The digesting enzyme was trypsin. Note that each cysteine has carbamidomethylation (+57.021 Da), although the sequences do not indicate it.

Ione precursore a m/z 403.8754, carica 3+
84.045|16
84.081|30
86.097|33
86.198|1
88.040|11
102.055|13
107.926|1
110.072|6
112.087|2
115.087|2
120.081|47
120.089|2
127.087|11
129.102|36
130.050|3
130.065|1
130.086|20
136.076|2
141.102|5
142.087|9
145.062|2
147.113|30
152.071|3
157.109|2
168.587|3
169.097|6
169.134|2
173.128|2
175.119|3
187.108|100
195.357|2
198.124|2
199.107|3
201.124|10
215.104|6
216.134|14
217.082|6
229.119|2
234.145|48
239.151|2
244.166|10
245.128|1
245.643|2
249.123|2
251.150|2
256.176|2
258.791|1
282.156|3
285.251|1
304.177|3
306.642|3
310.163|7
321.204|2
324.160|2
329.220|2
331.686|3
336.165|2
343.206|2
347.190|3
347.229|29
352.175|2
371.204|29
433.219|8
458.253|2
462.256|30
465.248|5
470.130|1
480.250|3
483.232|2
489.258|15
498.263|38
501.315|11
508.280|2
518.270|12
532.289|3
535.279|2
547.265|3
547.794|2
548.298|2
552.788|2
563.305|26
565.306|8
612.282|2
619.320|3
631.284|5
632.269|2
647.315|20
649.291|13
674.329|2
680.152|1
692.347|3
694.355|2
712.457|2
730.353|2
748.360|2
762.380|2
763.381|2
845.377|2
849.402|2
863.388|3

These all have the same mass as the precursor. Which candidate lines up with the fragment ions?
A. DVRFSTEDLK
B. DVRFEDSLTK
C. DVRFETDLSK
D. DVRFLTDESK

(C)
b and y ions matched in the spectrum: 7 for A, 11 for B, 16 for C and 8 for D.

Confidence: firm, 99%
Identified fragments: 187.108: a2, 234.145: y2, 120.081: imm F, 498.263: y8 2+, 129.102: y1-H2O, 86.097: imm L/I, 147.113: y1, 84.081: imm K-NH3, 462.256: y4, 347.229: y3, 371.204: b3, 563.305: y5, 647.315: b5, 130.086: y1-NH3, 84.045: imm E-H2O, 489.258: y8-H2O 2+, 216.134: y2-H2O, 102.055: imm E, 518.270: b4, 88.040: a1, 201.124: int LS, 433.219: int RFE, 217.082: int TD, 215.104: b2, 619.320: a5, 692.347: y6, 863.388: b7, 532.289: int VRFE, 304.177: int RF, 282.156: y5 2+, 730.353: b6-H2O, 748.360: b6, 329.220: y3-H2O, 324.160: b5 2+, 256.176: int VR, 845.377: b7-H2O, 343.206: a3, 547.794: y9 2+, 674.329: y6-H2O, 229.119: int DL, 173.128: int LS-CO, 112.087: imm R-NH3